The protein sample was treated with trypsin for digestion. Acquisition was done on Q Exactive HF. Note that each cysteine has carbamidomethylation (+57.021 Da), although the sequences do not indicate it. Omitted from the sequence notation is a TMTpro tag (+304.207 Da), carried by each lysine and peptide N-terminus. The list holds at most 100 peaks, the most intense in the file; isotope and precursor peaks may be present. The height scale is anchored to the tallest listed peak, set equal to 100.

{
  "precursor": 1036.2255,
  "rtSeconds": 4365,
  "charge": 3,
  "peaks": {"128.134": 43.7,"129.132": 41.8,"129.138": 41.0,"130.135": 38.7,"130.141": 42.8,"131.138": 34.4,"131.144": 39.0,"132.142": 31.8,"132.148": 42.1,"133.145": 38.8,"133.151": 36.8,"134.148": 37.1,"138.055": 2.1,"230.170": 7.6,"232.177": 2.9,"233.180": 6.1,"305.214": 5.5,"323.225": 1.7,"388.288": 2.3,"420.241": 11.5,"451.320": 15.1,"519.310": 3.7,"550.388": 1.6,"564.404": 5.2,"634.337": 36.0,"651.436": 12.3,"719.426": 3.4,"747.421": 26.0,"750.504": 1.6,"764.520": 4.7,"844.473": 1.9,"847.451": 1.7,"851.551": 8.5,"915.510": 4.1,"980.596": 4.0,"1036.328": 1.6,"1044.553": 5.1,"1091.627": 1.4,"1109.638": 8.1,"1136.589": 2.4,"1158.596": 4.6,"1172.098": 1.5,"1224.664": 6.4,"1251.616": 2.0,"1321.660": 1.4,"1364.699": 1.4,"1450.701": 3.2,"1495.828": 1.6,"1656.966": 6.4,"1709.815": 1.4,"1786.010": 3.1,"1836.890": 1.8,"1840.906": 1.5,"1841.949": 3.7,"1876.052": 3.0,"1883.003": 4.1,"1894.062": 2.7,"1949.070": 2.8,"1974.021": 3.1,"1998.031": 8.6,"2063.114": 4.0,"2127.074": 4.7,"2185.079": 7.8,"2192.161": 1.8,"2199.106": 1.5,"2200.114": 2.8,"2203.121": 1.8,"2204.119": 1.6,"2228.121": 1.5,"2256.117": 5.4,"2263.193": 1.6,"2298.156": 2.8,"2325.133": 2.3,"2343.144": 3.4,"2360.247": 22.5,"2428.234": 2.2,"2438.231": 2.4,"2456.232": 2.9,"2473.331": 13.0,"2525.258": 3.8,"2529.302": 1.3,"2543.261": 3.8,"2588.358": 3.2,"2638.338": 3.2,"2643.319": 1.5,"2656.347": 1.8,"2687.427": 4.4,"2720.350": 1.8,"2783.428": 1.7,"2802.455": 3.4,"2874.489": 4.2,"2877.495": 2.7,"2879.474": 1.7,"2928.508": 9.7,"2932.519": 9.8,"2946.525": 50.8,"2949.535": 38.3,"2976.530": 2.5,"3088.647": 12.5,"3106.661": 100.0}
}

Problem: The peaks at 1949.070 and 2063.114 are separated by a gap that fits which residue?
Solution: Difference 114.044, in line with asparagine (N) (residue mass 114.043).

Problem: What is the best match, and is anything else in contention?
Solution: DVDLPAENYEKDEESLSLK
Probability correct: 99%
Could also be: none

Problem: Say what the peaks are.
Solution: 451.320 y1, 564.404 y2, 651.436 y3, 764.520 y4, 851.551 y5, 980.596 y6, 1109.638 y7, 1224.664 y8, 1656.966 y9, 1786.010 y10, 1949.070 y11, 2063.114 y12, 2192.161 y13, 2263.193 y14, 2360.247 y15, 2473.331 y16, 2588.358 y17, 2687.427 y18, 420.241 b1, 519.310 b2, 634.337 b3, 747.421 b4, 844.473 b5, 915.510 b6, 1044.553 b7, 1158.596 b8, 1321.660 b9, 1450.701 b10, 1883.003 b11, 1998.031 b12, 2127.074 b13, 2256.117 b14, 2343.144 b15, 2456.232 b16, 2543.261 b17, 2656.347 b18, 1091.627 y7-H2O, 2325.133 b15-H2O, 2438.231 b16-H2O, 2525.258 b17-H2O, 2638.338 b18-H2O, 719.426 a4, 2228.121 a14, 2428.234 a16, 3106.661 precursor, 305.214 tag ion, 128.134 tag reporter, 129.132 tag reporter, 129.138 tag reporter, 130.135 tag reporter, 130.141 tag reporter, 131.138 tag reporter, 131.144 tag reporter, 132.142 tag reporter, 132.148 tag reporter, 133.145 tag reporter, 133.151 tag reporter, 134.148 tag reporter